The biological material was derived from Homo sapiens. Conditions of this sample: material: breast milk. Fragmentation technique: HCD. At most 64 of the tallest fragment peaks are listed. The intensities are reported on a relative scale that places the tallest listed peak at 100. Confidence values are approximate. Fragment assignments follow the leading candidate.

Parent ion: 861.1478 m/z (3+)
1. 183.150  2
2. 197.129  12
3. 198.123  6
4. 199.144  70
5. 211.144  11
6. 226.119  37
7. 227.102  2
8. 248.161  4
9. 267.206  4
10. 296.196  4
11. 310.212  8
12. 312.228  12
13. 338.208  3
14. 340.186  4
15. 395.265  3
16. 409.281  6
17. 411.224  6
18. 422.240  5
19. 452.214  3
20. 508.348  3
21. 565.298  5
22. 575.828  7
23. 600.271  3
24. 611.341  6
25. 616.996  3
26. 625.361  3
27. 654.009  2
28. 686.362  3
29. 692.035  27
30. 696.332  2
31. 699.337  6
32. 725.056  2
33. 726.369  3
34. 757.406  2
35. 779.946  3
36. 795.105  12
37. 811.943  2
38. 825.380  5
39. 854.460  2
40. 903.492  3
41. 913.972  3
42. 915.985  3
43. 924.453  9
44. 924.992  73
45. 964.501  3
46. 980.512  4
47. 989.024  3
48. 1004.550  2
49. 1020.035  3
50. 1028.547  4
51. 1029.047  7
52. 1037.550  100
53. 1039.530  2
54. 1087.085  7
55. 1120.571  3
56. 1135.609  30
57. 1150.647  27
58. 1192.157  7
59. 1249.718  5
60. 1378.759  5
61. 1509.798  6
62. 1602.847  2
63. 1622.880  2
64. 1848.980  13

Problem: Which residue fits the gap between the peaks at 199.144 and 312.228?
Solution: A gap of 113.084 fits leucine or isoleucine (L/I), residue mass 113.084.

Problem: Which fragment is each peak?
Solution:
m/z 248.16: y2
m/z 411.22: y3
m/z 611.34: y5
m/z 726.37: y6
m/z 854.46: y7
m/z 1150.65: y10
m/z 575.83: y10^2
m/z 1249.72: y11
m/z 625.36: y11^2
m/z 1378.76: y12
m/z 1509.80: y13
m/z 1622.88: y14
m/z 811.94: y14^2
m/z 1848.98: y16
m/z 924.99: y16^2
m/z 989.02: y17^2
m/z 1037.55: y18^2
m/z 1087.09: y19^2
m/z 1135.61: y20^2
m/z 757.41: y20^3
m/z 1192.16: y21^2
m/z 795.11: y21^3
m/z 199.14: b2
m/z 312.23: b3
m/z 409.28: b4
m/z 508.35: b5
m/z 915.99: y16-H2O^2
m/z 980.51: y17-NH3^2
m/z 1028.55: y18-H2O^2
m/z 183.15: internal-LP-CO
m/z 197.13: internal-PV
m/z 198.12: internal-PQ-CO
m/z 211.14: internal-LP
m/z 226.12: internal-PQ
m/z 227.10: internal-PE
m/z 310.21: internal-VLP
m/z 340.19: internal-PEI
m/z 422.24: internal-PVPQ
m/z 452.21: internal-PQPE
m/z 565.30: internal-PQPEI
m/z 600.27: internal-PEIME
m/z 699.34: internal-PEIMEV
m/z 1029.05: y18-H2O^2 iso1

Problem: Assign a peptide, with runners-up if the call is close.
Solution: VVLPVPQPEIMEVPKAKDTVYTK
Certainty: almost certain, 99%